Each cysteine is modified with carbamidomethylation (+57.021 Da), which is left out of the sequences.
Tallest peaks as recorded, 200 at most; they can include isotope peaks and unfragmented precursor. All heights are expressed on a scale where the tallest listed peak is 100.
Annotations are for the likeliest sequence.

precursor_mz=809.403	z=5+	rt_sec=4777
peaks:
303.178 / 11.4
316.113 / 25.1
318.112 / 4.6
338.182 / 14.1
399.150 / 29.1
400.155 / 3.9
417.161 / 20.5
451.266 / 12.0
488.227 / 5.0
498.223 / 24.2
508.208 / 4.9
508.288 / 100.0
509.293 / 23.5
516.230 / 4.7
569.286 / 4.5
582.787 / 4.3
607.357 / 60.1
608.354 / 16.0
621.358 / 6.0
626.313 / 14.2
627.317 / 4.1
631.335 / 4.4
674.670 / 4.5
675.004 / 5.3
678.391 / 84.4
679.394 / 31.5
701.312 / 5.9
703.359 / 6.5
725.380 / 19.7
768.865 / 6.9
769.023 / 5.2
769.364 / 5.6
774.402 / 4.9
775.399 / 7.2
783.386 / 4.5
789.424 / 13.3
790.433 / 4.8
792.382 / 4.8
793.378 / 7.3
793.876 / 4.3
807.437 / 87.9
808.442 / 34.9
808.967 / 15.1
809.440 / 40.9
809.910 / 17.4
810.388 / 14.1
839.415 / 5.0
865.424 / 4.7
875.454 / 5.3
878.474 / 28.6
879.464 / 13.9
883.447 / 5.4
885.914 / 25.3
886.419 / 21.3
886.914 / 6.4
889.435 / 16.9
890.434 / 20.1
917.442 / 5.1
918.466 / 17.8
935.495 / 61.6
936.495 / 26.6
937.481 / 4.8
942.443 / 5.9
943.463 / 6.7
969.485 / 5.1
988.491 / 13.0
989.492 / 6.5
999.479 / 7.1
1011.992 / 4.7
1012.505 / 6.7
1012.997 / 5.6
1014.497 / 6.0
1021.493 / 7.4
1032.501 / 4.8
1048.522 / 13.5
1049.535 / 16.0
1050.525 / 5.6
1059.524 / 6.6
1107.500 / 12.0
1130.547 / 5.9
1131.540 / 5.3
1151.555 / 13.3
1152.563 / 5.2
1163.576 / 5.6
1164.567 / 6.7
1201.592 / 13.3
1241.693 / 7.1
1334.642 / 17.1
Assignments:
| m/z | ion |
|---|---|
| 508.29 | y4 |
| 807.44 | y7 |
| 678.39 | y6 |
| 935.50 | y9 |
| 607.36 | y5 |
| 808.44 | y7 M+1 |
| 679.39 | y6 M+1 |
| 399.15 | b4-H2O |
| 878.47 | y8 |
| 936.50 | y9 M+1 |
| 885.91 | b17^2 |
| 316.11 | b3 |
| 498.22 | b5-H2O |
| 509.29 | y4 M+1 |
| 886.42 | b17^2 M+1 |
| 417.16 | b4 |
| 918.47 | y9-NH3 |
| 1049.54 | y10 |
| 626.31 | int(PKDVEG) |
| 338.18 | y2 |
| 789.42 | y7-H2O |
| 451.27 | y3 |
| 1107.50 | b11-H2O |
| 1021.49 | b20^2 |
| 793.38 | b15^2 |
| 886.91 | b17^2 M+2 |
| 701.31 | b13^2 |
| 1163.58 | y11 |
| 790.43 | y7-H2O M+1 |
| 1032.50 | y10-NH3 |
| 516.23 | b5 |
| 793.88 | b15^2 M+1 |
| 627.32 | int(PKDVEG) M+1 |
| 400.16 | int(NNNG) |
Best match: DAETVTADGKHFELAANIGTPKDVEGVNNNGAEAVGLYR, probability 0.90
Matched intensity: 64%
Cleavages seen: 17 of 38
Species: Streptococcus mutans

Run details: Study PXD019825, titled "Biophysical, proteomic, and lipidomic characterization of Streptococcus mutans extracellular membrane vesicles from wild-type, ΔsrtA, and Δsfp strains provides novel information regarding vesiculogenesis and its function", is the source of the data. The sample was obtained from Streptococcus mutans serotype C. Conditions of this sample: material: cytoplasmic membrane; medium: Terleckyj defined medium; genotype: srtA deletion. Peptides were produced with trypsin as the protease. Mass spectrometer: Q Exactive HF.